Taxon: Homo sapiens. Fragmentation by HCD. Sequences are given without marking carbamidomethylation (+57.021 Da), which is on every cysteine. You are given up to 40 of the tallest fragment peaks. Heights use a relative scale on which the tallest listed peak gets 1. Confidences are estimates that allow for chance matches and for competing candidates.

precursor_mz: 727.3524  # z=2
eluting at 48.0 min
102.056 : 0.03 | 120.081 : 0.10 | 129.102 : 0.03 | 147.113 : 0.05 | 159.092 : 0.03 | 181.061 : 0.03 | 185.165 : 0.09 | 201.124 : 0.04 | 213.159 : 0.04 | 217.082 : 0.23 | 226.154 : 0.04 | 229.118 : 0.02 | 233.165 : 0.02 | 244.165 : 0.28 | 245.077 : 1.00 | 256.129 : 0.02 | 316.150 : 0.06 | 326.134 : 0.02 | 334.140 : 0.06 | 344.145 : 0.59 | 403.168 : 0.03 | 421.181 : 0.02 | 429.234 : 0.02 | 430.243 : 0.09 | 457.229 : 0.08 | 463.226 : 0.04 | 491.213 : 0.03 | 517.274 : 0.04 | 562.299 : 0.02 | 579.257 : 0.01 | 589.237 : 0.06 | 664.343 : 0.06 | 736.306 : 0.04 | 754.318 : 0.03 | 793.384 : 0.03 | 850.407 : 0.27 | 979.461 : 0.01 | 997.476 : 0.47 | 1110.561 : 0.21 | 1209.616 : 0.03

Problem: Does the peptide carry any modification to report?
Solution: No.

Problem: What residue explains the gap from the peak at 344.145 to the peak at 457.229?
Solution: Gap 113.084: leucine or isoleucine (L/I), residue mass 113.084.

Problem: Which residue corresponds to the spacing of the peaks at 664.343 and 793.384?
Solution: For a gap of 129.041, the match is glutamate (E), with residue mass 129.043.

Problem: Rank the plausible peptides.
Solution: {"DEVIFGEFSWPK": 0.99}

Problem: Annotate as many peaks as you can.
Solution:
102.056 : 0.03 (imm. E) | 120.081 : 0.10 (imm. F) | 129.102 : 0.03 (y1-H2O) | 147.113 : 0.05 (y1) | 159.092 : 0.03 (imm. W) | 181.061 : 0.03 (unknown) | 185.165 : 0.09 (int VI-CO) | 201.124 : 0.04 (int EV-CO) | 213.159 : 0.04 (int VI) | 217.082 : 0.23 (a2) | 226.154 : 0.04 (y2-H2O) | 229.118 : 0.02 (int EV) | 233.165 : 0.02 (unknown) | 244.165 : 0.28 (y2) | 245.077 : 1.00 (b2) | 256.129 : 0.02 (unknown) | 316.150 : 0.06 (a3) | 326.134 : 0.02 (b3-H2O) | 334.140 : 0.06 (int FGE) | 344.145 : 0.59 (b3) | 403.168 : 0.03 (unknown) | 421.181 : 0.02 (unknown) | 429.234 : 0.02 (a4) | 430.243 : 0.09 (y3) | 457.229 : 0.08 (b4) | 463.226 : 0.04 (unknown) | 491.213 : 0.03 (unknown) | 517.274 : 0.04 (y4) | 562.299 : 0.02 (unknown) | 579.257 : 0.01 (unknown) | 589.237 : 0.06 (unknown) | 664.343 : 0.06 (y5) | 736.306 : 0.04 (unknown) | 754.318 : 0.03 (unknown) | 793.384 : 0.03 (y6) | 850.407 : 0.27 (y7) | 979.461 : 0.01 (y8-H2O) | 997.476 : 0.47 (y8) | 1110.561 : 0.21 (y9) | 1209.616 : 0.03 (y10)

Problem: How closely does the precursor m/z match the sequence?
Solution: Calc. m/z 727.3535, error -1.6 ppm.

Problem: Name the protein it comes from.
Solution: Parafibromin (CDC73, Q6P1J9), residues 23 to 34.

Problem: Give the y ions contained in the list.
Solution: y1, y2, y3, y4, y5, y6, y7, y8, y9 and y10.

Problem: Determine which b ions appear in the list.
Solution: b2, b3 and b4.